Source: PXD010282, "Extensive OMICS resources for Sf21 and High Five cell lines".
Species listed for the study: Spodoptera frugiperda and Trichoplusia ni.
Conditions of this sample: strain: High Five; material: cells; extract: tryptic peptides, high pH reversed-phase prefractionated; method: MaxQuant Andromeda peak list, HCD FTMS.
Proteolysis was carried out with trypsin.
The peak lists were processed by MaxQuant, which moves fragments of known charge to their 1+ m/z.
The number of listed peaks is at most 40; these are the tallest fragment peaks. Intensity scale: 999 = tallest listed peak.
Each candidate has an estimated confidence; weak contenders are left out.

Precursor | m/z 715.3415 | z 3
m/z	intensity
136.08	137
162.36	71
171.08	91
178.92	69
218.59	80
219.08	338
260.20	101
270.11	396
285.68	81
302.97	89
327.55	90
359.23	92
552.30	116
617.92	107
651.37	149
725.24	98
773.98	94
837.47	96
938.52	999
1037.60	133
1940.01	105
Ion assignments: y2 +LK (260.20), y4 +YE (552.30), y5 +V (651.37), y7 +SV (837.47), y8 +T (938.52), y9 +V (1037.60), a2 (219.08), int PGD (270.11), immonium Y (136.08)
Top hit: DMEEGYPGDLVTSVVYELK, 90%
Modifications: none | Molecular formula: C95H146N20O34S | Calculated monoisotopic mass: 2143.0031 Da | Explained intensity: 70% | Bond coverage: 6 of 18 | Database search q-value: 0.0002 | Protein's organism: Trichoplusia ni | Order not fixed by the main ion series: D1-L10, S13-V14, Y16-E17, L18-K19